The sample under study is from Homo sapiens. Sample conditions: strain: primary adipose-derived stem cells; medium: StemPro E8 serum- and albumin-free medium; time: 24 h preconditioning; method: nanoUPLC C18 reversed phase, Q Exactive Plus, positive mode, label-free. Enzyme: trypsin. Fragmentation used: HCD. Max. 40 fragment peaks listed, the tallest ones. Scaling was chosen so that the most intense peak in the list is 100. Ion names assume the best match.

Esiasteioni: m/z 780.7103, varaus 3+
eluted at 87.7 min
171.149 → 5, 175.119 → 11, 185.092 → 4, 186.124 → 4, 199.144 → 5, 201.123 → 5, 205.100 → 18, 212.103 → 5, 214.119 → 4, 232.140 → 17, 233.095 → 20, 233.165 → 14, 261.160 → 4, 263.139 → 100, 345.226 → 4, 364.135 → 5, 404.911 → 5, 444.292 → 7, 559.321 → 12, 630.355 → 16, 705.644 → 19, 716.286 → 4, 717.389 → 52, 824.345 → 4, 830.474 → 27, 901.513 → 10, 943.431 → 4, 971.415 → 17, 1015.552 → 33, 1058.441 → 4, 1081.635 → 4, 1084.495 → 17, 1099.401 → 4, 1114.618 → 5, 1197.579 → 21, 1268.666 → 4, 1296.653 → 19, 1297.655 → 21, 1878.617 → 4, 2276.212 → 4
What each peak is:
175.12 → y1 +R
232.14 → y2 +G
345.23 → y3 +L
444.29 → y4 +V
559.32 → y5 +D
630.36 → y6 +A
717.39 → y7 +S
830.47 → y8 +L
901.51 → y9 +A
1015.55 → y10 +N
1114.62 → y11 +V
233.10 → b2 +TM
364.14 → b3 +M
205.10 → a2
186.12 → int(VN-CO)
201.12 → int(SI)
214.12 → int(VN)
Match: TMMAC[Carbamidomethyl]GGSIQTSVNALSADVLGR isolated at M+1
Conf.: 0.90
Mods: carbamidomethylation on C5
Theoretical neutral mass: 2338.1079 Da
Source protein: T-complex protein 1 subunit eta (CCT7, Q99832)
Residues: 322-344
Precursor neutral mass: 2339.109 Da (M+1 peak)
Residues whose order the peaks leave open: T1-M2, A4-S12